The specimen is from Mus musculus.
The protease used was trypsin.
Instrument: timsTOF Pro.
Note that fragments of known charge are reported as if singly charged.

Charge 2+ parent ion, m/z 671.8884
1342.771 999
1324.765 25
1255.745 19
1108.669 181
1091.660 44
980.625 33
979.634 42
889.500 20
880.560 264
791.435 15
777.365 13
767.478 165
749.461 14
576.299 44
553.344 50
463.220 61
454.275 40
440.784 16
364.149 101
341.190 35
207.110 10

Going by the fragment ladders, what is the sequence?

The precursor ion at m/z 671.8884 carries charge 2+, so its neutral mass is 1341.762 Da.

y-ion ladder, read starting at the C-terminus, from H2O plus a proton (19.018):
y 341.190: +322.172 = an unassigned stretch
y 454.275: +113.085 = L/I
y 553.344: +99.069 = V
y 767.478: +214.134 = tentatively L/I + T, order unknown
y 880.560: +113.082 = L/I
y 979.634: +99.074 = V
y 1108.669: +129.035 = E
y 1255.745: +147.076 = F
From the final y ion to the whole peptide (MH+): 87.02 = S

b series, N-terminal end first, starting from the mass of a proton (1.007):
b 364.149: +363.142 = an unassigned stretch
b 463.220: +99.071 = V
b 576.299: +113.079 = L/I
b 889.500: +313.201 = an unassigned stretch

These steps get as far as SFEVL(214.134 Da)VL(322.172 Da), leaving the gaps open. L is written for L/I.

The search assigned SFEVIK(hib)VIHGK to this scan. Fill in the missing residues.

The gap of 214.134 is K(hib), calculated 214.132.
The gap of 322.172 is HGK, calculated 322.175.
Its calculated mass is 1341.766 Da, and the precursor gives 1341.762.

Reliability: 90%
Fragment annotation: a2 207.110, y3 341.190, b3 364.149, y7++ 440.784, y4 454.275, b4 463.220, y5 553.344, b5 576.299, y6 767.478, y7 880.560, b7 889.500, y8 979.634, y9-NH3 1091.660, y9 1108.669, y10 1255.745, precursor 1342.771